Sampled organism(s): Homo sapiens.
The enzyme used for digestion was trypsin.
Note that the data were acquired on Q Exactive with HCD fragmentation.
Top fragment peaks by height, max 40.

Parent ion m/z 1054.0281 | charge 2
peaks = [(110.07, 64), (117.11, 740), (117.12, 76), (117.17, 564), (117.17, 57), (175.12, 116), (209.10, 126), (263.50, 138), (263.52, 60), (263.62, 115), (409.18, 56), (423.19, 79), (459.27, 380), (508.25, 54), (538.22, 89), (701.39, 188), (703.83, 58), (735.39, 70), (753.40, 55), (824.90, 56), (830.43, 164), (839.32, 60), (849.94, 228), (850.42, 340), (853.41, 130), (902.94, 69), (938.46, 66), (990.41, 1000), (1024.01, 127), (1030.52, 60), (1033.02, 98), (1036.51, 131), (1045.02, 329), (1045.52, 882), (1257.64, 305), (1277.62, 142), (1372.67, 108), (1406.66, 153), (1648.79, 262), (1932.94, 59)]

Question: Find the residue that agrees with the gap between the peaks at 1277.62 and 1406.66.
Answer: Observed 129.04, residue mass 129.04, matched to glutamate (E).

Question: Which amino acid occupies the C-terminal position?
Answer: That is arginine (R).

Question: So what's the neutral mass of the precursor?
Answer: A neutral mass of 2106.042 Da follows from (m/z − 1.00728) × 2.

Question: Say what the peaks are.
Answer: y1 +R (175.12); y5 (459.27); y7 +LE (701.39); y8 +E (830.43); y10 +AE (1030.52); y12 +NL (1257.64); y13 +D (1372.67); y16²⁺ +VAR (849.94); b2 +HA (209.10); b4 +AE (409.18); b5 +V (508.25); b7 +AR (735.39); b8 +D (850.42); b12 (1277.62); b13 +E (1406.66); b13²⁺ (703.83); b15 +LE (1648.79); b15²⁺ (824.90); b16²⁺ +G (853.41); b17²⁺ +V (902.94); b18²⁺ +A (938.46); b19 +G (1932.94); precursor-H2O²⁺ (1045.02); precursor-NH3²⁺ (1045.52); H immonium (110.07)

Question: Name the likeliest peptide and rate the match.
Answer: HAAEVARDNLAEELEGVAGR
P(correct): 99%

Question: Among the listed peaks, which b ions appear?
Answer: b2, b4, b5, b7, b8, b12, b13, b15, b16, b17, b18 and b19.